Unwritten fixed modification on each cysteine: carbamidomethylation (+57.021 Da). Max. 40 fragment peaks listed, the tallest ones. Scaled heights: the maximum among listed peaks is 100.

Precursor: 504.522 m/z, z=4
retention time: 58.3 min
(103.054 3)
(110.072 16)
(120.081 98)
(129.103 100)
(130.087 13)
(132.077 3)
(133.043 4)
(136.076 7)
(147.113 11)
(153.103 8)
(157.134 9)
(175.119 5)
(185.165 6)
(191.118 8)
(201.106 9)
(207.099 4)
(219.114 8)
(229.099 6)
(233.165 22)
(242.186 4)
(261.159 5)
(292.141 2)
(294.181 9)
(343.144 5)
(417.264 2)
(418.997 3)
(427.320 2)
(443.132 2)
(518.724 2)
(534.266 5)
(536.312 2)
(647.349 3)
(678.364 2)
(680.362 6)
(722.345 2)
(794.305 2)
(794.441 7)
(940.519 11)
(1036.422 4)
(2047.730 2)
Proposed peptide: LFALKPMNCPGHIEIFK, high
Theoretical neutral mass: 2014.0532 Da | Intensity explained: 80% | Backbone bonds with an ion: 5 of 16 | Source protein: Threonine--tRNA ligase (thrS, A0A0B7GZ01) | Position in protein: 266-282 | Order taken from the database: L1-F2, A3-C9, P10-I13, E14-I15
Peak labels:
H immonium 110.072
F immonium 120.081
y1-H2O+ 129.103
y1-NH3+ 130.087
C(cam) immonium 133.043
y1+ 147.113
FA-CO internal 191.118
PM-CO internal 201.106
FA internal 219.114
PM internal 229.099
a2+ 233.165
LK internal 242.186
b2+ 261.159
PGH internal 292.141
y2+ 294.181
PMN internal 343.144
PGHIE internal 534.266
y4+ 536.312
PGHIEI internal 647.349
y8+ 940.519

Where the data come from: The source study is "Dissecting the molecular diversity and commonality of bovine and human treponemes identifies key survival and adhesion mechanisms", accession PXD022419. The sample: material: cell pellet. Proteins were cut into peptides with trypsin. Mass spectrometer used: Q Exactive.